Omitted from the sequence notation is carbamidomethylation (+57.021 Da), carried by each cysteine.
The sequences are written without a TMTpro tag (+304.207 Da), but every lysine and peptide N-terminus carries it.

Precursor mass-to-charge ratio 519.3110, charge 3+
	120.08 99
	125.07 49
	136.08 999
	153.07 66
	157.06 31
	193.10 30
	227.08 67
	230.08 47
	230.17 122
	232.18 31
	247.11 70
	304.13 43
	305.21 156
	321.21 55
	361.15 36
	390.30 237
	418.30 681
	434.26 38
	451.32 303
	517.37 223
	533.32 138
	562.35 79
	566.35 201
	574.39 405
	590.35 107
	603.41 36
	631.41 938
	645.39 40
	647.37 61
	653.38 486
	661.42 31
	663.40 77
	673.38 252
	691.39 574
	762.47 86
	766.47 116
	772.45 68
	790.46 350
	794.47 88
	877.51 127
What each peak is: 451.32 = y1 +K, 566.35 = y2 +D, 653.38 = y3 +S, 418.30 = b1 +I, 533.32 = b2 +D, 590.35 = b3 +G, 691.39 = b4 +T, 790.46 = b5 +V, 673.38 = b4-H2O, 772.45 = b5-H2O, 390.30 = a1, 562.35 = a3, 663.40 = a4, 762.47 = a5, 305.21 = cleaved tag
Assignment: IDGTVISDK, confident, 99%
Calculated mass: 1554.9114 Da
Explained intensity: 50%
Bond coverage: 8 of 8
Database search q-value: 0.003

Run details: The peptides result from digestion with trypsin. The instrument in this experiment was Orbitrap Exploris 480. Fragment peaks have been charge-reduced to 1+ wherever their charge could be determined.